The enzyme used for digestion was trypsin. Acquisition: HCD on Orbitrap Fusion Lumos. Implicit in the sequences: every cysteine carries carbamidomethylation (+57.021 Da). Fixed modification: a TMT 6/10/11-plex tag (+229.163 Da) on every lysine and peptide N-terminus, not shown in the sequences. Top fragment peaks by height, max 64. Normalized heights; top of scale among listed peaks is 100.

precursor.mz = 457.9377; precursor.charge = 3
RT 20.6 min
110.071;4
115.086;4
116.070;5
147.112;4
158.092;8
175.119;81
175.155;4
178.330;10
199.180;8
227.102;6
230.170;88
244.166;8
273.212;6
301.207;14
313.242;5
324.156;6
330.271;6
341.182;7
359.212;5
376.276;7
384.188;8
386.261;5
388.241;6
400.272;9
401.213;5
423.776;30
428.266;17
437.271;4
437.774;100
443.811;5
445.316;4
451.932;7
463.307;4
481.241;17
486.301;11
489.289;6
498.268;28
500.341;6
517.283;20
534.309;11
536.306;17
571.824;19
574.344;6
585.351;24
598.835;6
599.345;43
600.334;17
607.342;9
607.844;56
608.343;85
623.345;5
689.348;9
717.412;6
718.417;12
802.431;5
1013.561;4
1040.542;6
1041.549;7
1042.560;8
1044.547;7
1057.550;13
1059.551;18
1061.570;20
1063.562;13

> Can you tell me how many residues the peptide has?
8 residues long.

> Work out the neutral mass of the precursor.
M = (m/z − 1.00728) × 3 = 1370.791 Da.

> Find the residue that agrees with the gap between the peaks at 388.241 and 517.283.
gap=129.042; residue=glutamate (E); residue mass=129.043

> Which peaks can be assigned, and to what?
y1 +R: 175.12
y3 +PE: 401.21
y4 +P: 498.27
y5++ +K: 428.27
y7++ +SE: 536.31
b1 +A: 301.21
b2 +S: 388.24
b3 +E: 517.28
b4++ +K: 437.77
b5++ +P: 486.30
b7++ +PE: 599.35
y1-NH3: 158.09
y3-NH3: 384.19
y4-NH3: 481.24
a1: 273.21
a3: 489.29
prec-H2O+++: 451.93
int. PPE: 324.16
int. SEK: 574.34
intact tag: 230.17

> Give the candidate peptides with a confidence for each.
* ASEKPPER: 0.99

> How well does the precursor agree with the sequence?
Expected m/z 457.9381; deviation -0.8 ppm.